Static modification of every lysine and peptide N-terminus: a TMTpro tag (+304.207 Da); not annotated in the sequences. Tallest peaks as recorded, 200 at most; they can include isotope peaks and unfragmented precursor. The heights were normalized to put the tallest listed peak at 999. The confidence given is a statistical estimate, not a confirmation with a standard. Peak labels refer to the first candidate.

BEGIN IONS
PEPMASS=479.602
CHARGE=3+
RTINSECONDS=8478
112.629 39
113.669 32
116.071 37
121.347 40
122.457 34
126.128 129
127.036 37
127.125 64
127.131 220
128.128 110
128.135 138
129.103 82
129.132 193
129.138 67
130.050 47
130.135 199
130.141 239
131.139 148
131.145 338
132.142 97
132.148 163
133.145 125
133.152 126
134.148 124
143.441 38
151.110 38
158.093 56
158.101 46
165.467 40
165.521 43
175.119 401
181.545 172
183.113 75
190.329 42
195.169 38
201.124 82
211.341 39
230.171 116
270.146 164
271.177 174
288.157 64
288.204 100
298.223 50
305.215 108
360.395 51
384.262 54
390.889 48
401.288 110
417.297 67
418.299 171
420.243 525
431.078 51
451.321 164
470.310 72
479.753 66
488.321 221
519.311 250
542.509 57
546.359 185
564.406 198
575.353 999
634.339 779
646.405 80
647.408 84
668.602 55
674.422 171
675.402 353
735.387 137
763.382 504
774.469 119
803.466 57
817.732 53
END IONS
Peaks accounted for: y1+ +R 175.119, y2+ +L 288.204, y3+ +L 401.288, y4+ +S 488.321, y5+ +S 575.353, y6+ +V 674.422, y7+ +E 803.466, b1+ +D 420.243, b2+ +V 519.311, b3+ +D 634.339, b4+ +E 763.382, y1-NH3+ 158.093, y2-NH3+ 271.177, y3-NH3+ 384.262, y4-H2O+ 470.310, a4+ 735.387, internal SL-H2O 183.113, internal SL 201.124, internal SSL-H2O 270.146, internal SSL 288.157, cleaved tag 305.215, tag reporter 126.128, tag reporter 127.125, tag reporter 127.131, tag reporter 128.128, tag reporter 128.135, tag reporter 129.132, tag reporter 129.138, tag reporter 130.135, tag reporter 130.141, tag reporter 131.139, tag reporter 131.145, tag reporter 132.142, tag reporter 132.148, tag reporter 133.145, tag reporter 133.152, tag reporter 134.148
Peptide candidates:
1. DVDEVSSLLR [99%]
PTMs: only the fixed ones
Chemical formula: C55[13C]7H106N14[15N]2O22
Bonds covered: 9 of 9
Order taken from the database: none

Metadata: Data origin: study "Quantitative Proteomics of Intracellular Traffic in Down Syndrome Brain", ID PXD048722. Sampled organism(s): Mus musculus. Conditions of this sample: strain: Ts65Dn x B6C3F1 offspring; material: cerebral cortex synaptic fraction; extract: Triton-insoluble synaptic fraction. The peptides come from proteins digested with trypsin. Measurements were performed with Orbitrap Fusion as the instrument.